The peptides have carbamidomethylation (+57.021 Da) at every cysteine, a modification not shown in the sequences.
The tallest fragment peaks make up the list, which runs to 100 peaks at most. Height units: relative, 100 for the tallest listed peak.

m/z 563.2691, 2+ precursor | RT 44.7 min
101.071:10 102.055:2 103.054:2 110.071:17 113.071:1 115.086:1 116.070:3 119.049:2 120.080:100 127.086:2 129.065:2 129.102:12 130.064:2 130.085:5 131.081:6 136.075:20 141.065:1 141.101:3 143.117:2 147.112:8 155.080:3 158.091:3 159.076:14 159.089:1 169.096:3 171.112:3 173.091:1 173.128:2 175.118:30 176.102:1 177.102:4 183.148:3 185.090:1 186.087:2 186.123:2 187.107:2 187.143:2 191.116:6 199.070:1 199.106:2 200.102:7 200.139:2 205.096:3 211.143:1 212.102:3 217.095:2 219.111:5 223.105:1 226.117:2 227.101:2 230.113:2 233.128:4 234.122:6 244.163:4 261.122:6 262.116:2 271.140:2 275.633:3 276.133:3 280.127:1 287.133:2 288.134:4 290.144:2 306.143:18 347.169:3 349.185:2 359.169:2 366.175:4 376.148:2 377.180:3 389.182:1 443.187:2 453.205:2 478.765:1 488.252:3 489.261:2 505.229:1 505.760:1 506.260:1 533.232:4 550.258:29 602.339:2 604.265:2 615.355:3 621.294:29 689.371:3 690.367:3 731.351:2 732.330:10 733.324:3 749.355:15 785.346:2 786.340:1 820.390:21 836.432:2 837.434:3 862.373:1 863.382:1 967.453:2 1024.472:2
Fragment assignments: y1+ +R 175.118; y2+ +D 290.144; y3+ +Y 453.205; y4+ +P 550.258; y5+ +A 621.294; y6+ +Q 749.355; y7+ +A 820.390; y8+ +F 967.453; y9+ +G 1024.472; b2+ +TG 159.076; b3+ +F 306.143; b4+ +A 377.180; y1-NH3+ 158.091; y4-NH3+ 533.232; y5-NH3+ 604.265; y6-NH3+ 732.330; y6-H2O++ 366.175; b2-H2O+ 141.065; b3-H2O+ 288.134; b4-H2O+ 359.169; a2+ 131.081; a4+ 349.185; internal AP-CO 141.101; internal AP 169.096; internal GF-CO 177.102; internal FA-CO 191.116; internal AQ 200.102; internal GF 205.096; internal FA 219.111; internal PY-CO 233.128; internal PY 261.122; internal AQA 271.140; internal GFA 276.133; internal FAQ 347.169; internal PYD 376.148; immonium Q 101.071; immonium F 120.080; immonium Y 136.075
Assignment: TGFAQAPYDR
Estimated confidence: confident, 99%
PTMs: none
Elemental formula: C50H72N14O16
Share of listed intensity explained: 71%
Cleavages seen: 9 of 9
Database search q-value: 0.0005
Stretches of unproven order: none

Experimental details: The digesting enzyme was trypsin. MS instrument: Q Exactive | fragmentation: HCD.